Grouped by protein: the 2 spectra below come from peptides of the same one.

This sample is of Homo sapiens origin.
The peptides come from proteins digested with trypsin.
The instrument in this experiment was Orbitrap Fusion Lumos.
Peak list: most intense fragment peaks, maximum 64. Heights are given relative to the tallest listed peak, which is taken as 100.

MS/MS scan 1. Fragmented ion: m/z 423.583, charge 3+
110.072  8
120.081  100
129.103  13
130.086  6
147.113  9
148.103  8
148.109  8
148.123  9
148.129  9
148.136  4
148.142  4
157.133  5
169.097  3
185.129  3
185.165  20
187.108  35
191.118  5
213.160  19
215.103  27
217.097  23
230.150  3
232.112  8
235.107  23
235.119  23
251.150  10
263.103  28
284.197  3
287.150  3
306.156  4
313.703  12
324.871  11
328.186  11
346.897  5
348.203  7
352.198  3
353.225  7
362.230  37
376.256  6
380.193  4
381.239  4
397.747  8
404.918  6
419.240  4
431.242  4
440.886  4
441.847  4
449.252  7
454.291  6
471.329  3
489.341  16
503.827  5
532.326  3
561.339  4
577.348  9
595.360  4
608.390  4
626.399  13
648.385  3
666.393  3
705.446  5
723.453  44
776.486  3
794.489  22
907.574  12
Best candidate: FDVLAPHLTKK
Chance of being right: 99%
Marked peaks: {"imm. H": 110.072, "imm. F": 120.081, "y1-H2O": 129.103, "y1-NH3": 130.086, "y1": 147.113, "internal-LA-CO": 157.133, "internal-AP": 169.097, "internal-LA": 185.129, "internal-VL-CO": 185.165, "internal-DV-CO": 187.108, "internal-VL": 213.160, "internal-DV": 215.103, "internal-TK": 230.150, "a2": 235.107, "internal-PH": 235.119, "internal-HL": 251.150, "b2": 263.103, "internal-VLA": 284.197, "internal-APH": 306.156, "y5^2+": 313.703, "internal-DVL": 328.186, "internal-PHL": 348.203, "internal-HLT": 352.198, "y6-H2O^2+": 353.225, "y6^2+": 362.230, "y3": 376.256, "y7^2+": 397.747, "internal-LAPH": 419.240, "internal-PHLT": 449.252, "y8^2+": 454.291, "y4-H2O": 471.329, "y4": 489.341, "y9^2+": 503.827, "y10^2+": 561.339, "internal-PHLTK": 577.348, "y5-H2O": 608.390, "y5": 626.399, "y6-H2O": 705.446, "y6": 723.453, "y7-H2O": 776.486, "y7": 794.489, "y8": 907.574}

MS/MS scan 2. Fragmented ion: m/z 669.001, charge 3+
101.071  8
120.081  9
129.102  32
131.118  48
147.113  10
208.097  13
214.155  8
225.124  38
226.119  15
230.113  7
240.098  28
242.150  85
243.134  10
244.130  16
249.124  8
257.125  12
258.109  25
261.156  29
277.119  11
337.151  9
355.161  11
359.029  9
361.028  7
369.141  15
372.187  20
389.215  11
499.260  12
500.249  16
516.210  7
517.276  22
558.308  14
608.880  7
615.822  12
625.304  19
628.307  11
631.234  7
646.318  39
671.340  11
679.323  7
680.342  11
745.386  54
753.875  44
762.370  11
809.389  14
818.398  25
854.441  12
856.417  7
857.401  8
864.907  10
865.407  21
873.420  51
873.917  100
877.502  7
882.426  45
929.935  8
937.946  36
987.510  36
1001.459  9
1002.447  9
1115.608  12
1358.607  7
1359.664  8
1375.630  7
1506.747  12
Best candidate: LQQEFEDKLEVEQQNK
Chance of being right: 99%
Marked peaks: {"imm. Q": 101.071, "imm. F": 120.081, "y1-H2O": 129.102, "y1": 147.113, "a2": 214.155, "b2-NH3": 225.124, "internal-QE-CO": 230.113, "internal-QE-H2O": 240.098, "b2": 242.150, "internal-LE": 243.134, "y2-NH3": 244.130, "internal-EF-CO": 249.124, "internal-QQ": 257.125, "internal-QE": 258.109, "y2": 261.156, "internal-EF": 277.119, "y3-NH3": 372.187, "y3": 389.215, "y4-H2O": 499.260, "y4-NH3": 500.249, "y4": 517.276, "y9^2+": 558.308, "y10^2+": 615.822, "b5-H2O": 628.307, "b5": 646.318, "b11-H2O^2+": 671.340, "b11^2+": 680.342, "y6": 745.386, "y12^2+": 753.875, "y13-H2O^2+": 809.389, "y13^2+": 818.398, "y7-H2O": 856.417, "y7-NH3": 857.401, "y14-H2O^2+": 873.420, "y14-NH3^2+": 873.917, "y14^2+": 882.426, "y15-NH3^2+": 937.946, "y8": 987.510, "b8-NH3": 1001.459, "y9": 1115.608, "y12": 1506.747}

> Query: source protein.
Unconventional myosin-XVIIIa (MYO18A, Q92614).